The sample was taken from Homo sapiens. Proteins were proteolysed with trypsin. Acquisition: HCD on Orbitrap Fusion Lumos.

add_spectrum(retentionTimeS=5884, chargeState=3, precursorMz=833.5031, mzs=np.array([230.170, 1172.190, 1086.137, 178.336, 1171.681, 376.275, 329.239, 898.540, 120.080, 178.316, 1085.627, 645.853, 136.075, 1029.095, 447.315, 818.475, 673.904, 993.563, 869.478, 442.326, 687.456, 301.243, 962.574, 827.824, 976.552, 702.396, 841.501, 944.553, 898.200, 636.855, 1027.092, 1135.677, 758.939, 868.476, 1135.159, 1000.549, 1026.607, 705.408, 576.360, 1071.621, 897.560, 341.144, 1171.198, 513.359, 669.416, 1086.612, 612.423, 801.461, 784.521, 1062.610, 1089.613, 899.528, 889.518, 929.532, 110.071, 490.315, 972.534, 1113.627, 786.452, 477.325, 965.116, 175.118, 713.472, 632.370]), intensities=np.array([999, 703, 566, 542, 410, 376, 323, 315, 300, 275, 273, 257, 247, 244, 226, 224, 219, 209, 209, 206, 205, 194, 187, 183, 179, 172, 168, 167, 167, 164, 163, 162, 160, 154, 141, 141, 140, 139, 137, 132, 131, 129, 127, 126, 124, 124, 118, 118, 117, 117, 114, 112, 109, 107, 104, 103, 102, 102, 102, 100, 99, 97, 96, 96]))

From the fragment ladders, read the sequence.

The precursor is at m/z 833.5031, its charge is 3+, and its neutral mass is 2497.487 Da.

Start at 19.018 (water plus a proton) and follow the y series from the C-terminus:
y1 376.275: +357.257 = K(+229.16)
y2 447.315: +71.040 = A
y3 576.360: +129.045 = E
y4 705.408: +129.048 = E
y5 818.475: +113.067 = L/I
y6 889.518: +71.043 = A
y7 976.552: +87.034 = S
Interval from the last y ion to the full peptide (MH+): 1521.94 = an unread stretch

b ladder, starting at 1.007 for a proton, read from the N-terminus:
b1 329.239: +328.232 = V with the terminal +229.16
b2 442.326: +113.087 = L/I
b3 513.359: +71.033 = A
b4 612.423: +99.064 = V
b5 713.472: +101.049 = T
b6 784.521: +71.049 = A

Between the cleavages of b 784.521 and y 976.552, by the precursor mass: 738.43 = an unread stretch

These steps get as far as (tmt)-VLAVTA<738.43>SALEEAK(tmt), leaving the gaps open. Leu and Ile weigh the same, so both are written L.

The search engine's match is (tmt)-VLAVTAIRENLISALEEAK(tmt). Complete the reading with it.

IRENLI weighs 738.439, for the gap of 738.43.
Its calculated mass is 2497.489 Da, and the precursor gives 2497.487.

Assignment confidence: 99%
Fragment matches:
- 376.275: y1
- 447.315: y2
- 576.360: y3
- 705.408: y4
- 818.475: y5
- 889.518: y6
- 976.552: y7
- 801.461: y12++
- 993.563: y16++
- 1029.095: y17++
- 1085.627: y18++
- 329.239: b1
- 442.326: b2
- 513.359: b3
- 612.423: b4
- 713.472: b5
- 784.521: b6
- 897.560: b15++
- 1026.607: b17++
- 1071.621: y8-H2O
- 301.243: a1
- 827.824: p-NH3+++
- 230.170: cleaved tag
- 1086.137: y18++ isotope